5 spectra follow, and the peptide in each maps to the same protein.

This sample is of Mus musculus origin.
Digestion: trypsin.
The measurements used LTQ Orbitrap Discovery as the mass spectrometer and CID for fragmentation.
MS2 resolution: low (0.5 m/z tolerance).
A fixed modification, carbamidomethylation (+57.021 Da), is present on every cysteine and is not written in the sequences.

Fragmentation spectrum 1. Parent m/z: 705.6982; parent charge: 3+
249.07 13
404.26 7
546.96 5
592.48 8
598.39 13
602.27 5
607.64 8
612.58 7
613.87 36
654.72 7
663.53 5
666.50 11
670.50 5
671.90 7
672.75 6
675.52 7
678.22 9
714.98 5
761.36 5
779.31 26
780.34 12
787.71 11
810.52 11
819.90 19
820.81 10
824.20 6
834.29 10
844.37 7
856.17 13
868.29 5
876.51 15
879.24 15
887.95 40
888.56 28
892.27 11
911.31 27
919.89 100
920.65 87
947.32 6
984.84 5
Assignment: YLSLM[Oxidation]EDKNLLLM[Oxidation]DKEK (confidence 99%)
Fragment annotation:
249.07 13 a2
404.26 7 y3
546.96 5 ?
592.48 8 ?
598.39 13 ?
602.27 5 ?
607.64 8 ?
612.58 7 b10^2+
613.87 36 y15^3+ or b15^3+
654.72 7 ?
663.53 5 ?
666.50 11 ?
670.50 5 ?
671.90 7 ?
672.75 6 ?
675.52 7 ?
678.22 9 ?
714.98 5 ?
761.36 5 y6-H2O
779.31 26 y6
780.34 12 y6 isotope
787.71 11 ?
810.52 11 ?
819.90 19 y13^2+
820.81 10 ?
824.20 6 ?
834.29 10 ?
844.37 7 ?
856.17 13 b14^2+
868.29 5 b7
876.51 15 y14^2+
879.24 15 ?
887.95 40 ?
888.56 28 ?
892.27 11 y7
911.31 27 ?
919.89 100 y15^2+
920.65 87 ?
947.32 6 ?
984.84 5 b16^2+

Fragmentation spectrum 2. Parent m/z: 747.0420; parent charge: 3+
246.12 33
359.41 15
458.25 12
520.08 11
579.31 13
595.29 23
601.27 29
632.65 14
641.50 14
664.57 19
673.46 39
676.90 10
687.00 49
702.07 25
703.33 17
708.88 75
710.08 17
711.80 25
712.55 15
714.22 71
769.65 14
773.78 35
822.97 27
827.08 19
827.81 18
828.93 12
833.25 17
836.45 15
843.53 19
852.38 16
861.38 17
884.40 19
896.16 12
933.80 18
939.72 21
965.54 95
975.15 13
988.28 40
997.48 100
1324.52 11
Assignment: DRISELLGM[Oxidation]DKAALDFSDAR (confidence 99%)
Fragment annotation:
246.12 33 y2
359.41 15 ?
458.25 12 ?
520.08 11 ?
579.31 13 ?
595.29 23 y5
601.27 29 b5
632.65 14 ?
641.50 14 ?
664.57 19 b12-H2O^2+
673.46 39 b12^2+
676.90 10 ?
687.00 49 ?
702.07 25 ?
703.33 17 ?
708.88 75 b13^2+ or y19^3+
710.08 17 ?
711.80 25 ?
712.55 15 ?
714.22 71 b6
769.65 14 ?
773.78 35 ?
822.97 27 b15^2+
827.08 19 ?
827.81 18 ?
828.93 12 ?
833.25 17 ?
836.45 15 ?
843.53 19 ?
852.38 16 ?
861.38 17 ?
884.40 19 b8 or y16^2+
896.16 12 ?
933.80 18 ?
939.72 21 b17^2+
965.54 95 y9
975.15 13 ?
988.28 40 b18-H2O^2+
997.48 100 b18^2+
1324.52 11 ?

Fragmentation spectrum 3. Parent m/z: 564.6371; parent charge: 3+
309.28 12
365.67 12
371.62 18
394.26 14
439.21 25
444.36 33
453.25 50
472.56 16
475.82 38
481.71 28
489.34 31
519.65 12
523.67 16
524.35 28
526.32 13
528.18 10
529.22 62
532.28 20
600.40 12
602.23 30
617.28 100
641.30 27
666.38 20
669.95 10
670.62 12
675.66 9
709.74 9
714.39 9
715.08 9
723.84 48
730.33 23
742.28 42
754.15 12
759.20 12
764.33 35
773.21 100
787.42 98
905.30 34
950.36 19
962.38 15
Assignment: IRQGWTYGIQQDVK (confidence 99%)
Fragment annotation:
309.28 12 y5^2+
365.67 12 y6^2+
371.62 18 b6^2+
394.26 14 y7^2+
439.21 25 ?
444.36 33 b7-H2O^2+
453.25 50 b7^2+
472.56 16 ?
475.82 38 y8^2+
481.71 28 b8^2+
489.34 31 y4
519.65 12 ?
523.67 16 ?
524.35 28 ?
526.32 13 y9^2+
528.18 10 ?
529.22 62 b9-H2O^2+
532.28 20 ?
600.40 12 ?
602.23 30 b10^2+
617.28 100 y5
641.30 27 b5
666.38 20 b11^2+
669.95 10 ?
670.62 12 ?
675.66 9 ?
709.74 9 ?
714.39 9 ?
715.08 9 ?
723.84 48 b12^2+
730.33 23 y6
742.28 42 b6
754.15 12 ?
759.20 12 ?
764.33 35 b13-H2O^2+
773.21 100 b13^2+
787.42 98 y7
905.30 34 b7
950.36 19 y8
962.38 15 b8

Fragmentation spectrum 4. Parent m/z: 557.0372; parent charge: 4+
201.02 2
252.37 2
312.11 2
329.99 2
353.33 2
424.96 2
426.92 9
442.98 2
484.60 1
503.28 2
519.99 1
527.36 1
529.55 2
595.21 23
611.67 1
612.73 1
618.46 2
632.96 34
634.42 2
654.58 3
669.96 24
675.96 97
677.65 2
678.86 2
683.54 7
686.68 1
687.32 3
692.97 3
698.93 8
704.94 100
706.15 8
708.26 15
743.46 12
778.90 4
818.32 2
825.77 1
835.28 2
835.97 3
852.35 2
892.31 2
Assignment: ISELLGM[Oxidation]DKAALDFSDAREK (confidence 99%)
Fragment annotation:
201.02 2 b2
252.37 2 ?
312.11 2 ?
329.99 2 ?
353.33 2 ?
424.96 2 ?
426.92 9 y7^2+
442.98 2 b4
484.60 1 ?
503.28 2 y4
519.99 1 ?
527.36 1 ?
529.55 2 ?
595.21 23 b6-H2O or y16^3+
611.67 1 ?
612.73 1 ?
618.46 2 y5
632.96 34 y17^3+
634.42 2 ?
654.58 3 ?
669.96 24 y18-H2O^3+ or y18-NH3^3+
675.96 97 y12^2+
677.65 2 ?
678.86 2 ?
683.54 7 ?
686.68 1 ?
687.32 3 ?
692.97 3 ?
698.93 8 ?
704.94 100 y19^3+ or y6
706.15 8 ?
708.26 15 ?
743.46 12 ?
778.90 4 ?
818.32 2 ?
825.77 1 ?
835.28 2 ?
835.97 3 ?
852.35 2 ?
892.31 2 ?

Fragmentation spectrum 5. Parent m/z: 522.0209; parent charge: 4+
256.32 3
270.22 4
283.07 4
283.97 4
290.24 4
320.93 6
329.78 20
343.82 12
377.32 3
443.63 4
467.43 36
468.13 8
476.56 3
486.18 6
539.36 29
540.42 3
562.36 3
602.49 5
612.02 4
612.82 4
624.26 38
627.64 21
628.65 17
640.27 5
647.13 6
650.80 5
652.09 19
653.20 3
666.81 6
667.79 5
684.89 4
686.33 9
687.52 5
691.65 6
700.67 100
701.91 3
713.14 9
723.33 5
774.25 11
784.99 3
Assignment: SKGEHFPYEQEIKFFAK (confidence 99%)
Fragment annotation:
256.32 3 ?
270.22 4 ?
283.07 4 ?
283.97 4 ?
290.24 4 ?
320.93 6 ?
329.78 20 ?
343.82 12 b6^2+
377.32 3 ?
443.63 4 ?
467.43 36 y11^3+
468.13 8 ?
476.56 3 ?
486.18 6 ?
539.36 29 b5
540.42 3 b5 isotope
562.36 3 ?
602.49 5 b10^2+
612.02 4 ?
612.82 4 ?
624.26 38 y15^3+
627.64 21 ?
628.65 17 ?
640.27 5 y5
647.13 6 ?
650.80 5 ?
652.09 19 y10^2+
653.20 3 ?
666.81 6 ?
667.79 5 ?
684.89 4 ?
686.33 9 b6
687.52 5 b6 isotope
691.65 6 ?
700.67 100 y11^2+
701.91 3 ?
713.14 9 ?
723.33 5 b12^2+
774.25 11 y12^2+
784.99 3 ?

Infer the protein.
Ryanodine receptor 2 (Ryr2, E9Q401).